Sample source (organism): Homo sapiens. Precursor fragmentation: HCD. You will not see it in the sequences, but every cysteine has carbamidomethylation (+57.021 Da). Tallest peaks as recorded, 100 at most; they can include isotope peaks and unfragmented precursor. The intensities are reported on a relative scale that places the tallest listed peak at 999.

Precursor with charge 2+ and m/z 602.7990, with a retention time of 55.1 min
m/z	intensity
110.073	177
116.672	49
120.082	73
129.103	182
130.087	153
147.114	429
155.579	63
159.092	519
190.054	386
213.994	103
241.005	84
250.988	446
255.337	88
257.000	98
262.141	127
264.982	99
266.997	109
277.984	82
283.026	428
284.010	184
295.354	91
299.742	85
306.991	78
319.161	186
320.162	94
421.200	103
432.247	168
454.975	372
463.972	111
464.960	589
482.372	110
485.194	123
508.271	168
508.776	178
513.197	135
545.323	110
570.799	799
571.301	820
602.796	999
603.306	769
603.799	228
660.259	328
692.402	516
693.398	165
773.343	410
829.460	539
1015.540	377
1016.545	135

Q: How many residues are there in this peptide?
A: 9 residues.

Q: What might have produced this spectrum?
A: (+42.01)-M(+15.99)WHFLLGDK, probability 99%

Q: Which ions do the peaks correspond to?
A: 602.796 = precursor^2+ | 571.301 = precursor-CH4SO^2+ M+1 | 570.799 = precursor-CH4SO^2+ | 829.460 = y7 | 159.092 = imm(W) | 692.402 = y6 | 147.114 = y1 | 773.343 = b5 | 190.054 = b1 | 1015.540 = y8 | 660.259 = b4 | 319.161 = y3 | 129.103 = y1-H2O | 508.776 = y8^2+ M+1 | 110.073 = imm(H) | 508.271 = y8^2+ | 432.247 = y4 | 130.087 = y1-NH3 | 513.197 = b3 | 1016.545 = y8 M+1 | 262.141 = y2 | 485.194 = a3 | 545.323 = y5 | 120.082 = imm(F)

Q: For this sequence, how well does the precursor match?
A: The computed m/z is 602.7946; the error is therefore +7.3 ppm.

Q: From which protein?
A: NADH dehydrogenase [ubiquinone] 1 alpha subcomplex subunit 10, mitochondrial (NDUFA10, O95299), residues 40 to 48.

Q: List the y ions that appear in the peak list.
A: y1, y2, y3, y4, y5, y6, y7 and y8.

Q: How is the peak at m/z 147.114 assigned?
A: m/z 147.114 = y1; the last residue (K), charge 1+.